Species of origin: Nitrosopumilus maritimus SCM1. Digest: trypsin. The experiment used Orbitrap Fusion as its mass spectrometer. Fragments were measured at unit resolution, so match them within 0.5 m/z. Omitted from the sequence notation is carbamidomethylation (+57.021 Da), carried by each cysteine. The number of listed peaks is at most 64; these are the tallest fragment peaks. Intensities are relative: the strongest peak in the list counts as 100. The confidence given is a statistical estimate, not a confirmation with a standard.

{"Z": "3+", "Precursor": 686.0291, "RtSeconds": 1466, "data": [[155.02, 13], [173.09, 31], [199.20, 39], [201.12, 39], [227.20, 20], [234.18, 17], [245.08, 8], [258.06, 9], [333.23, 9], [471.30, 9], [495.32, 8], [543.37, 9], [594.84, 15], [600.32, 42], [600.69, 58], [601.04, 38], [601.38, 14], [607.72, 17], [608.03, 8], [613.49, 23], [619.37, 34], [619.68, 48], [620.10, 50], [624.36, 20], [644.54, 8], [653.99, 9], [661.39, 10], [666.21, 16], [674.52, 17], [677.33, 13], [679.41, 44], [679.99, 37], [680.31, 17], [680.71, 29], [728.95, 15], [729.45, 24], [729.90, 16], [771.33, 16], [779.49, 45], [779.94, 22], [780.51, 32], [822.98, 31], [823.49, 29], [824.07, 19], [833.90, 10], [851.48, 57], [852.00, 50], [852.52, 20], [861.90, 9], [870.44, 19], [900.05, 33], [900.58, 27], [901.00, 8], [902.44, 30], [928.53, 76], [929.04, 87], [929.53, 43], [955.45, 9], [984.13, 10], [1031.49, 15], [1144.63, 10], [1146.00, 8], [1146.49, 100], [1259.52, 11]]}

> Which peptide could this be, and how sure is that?
AEGPGSTVGRPSDALQSIVSK
Confidence in the match: 0.99
Next best: nothing close

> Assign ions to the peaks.
234.18 (y2), 333.23 (y3), 661.39 (y6), 1144.63 (y11), 679.41 (y13++), 728.95 (y14++), 779.49 (y15++), 822.98 (y16++), 851.48 (y17++), 900.05 (y18++), 600.69 (y18+++), 928.53 (y19++), 619.68 (y19+++), 201.12 (b2), 258.06 (b3), 600.32 (b7), 955.45 (b20++), 984.13 (y20-H2O++), 173.09 (a2), 471.30 (a6)

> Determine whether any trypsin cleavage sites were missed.
No missed cleavages.

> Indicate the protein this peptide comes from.
DUF1512 domain-containing protein (Nmar_0599, A9A366), residues 243 to 263.

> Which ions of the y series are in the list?
y2, y3, y6, y11, y13, y14, y15, y16, y17, y18 and y19.

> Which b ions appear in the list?
b2, b3, b7 and b20.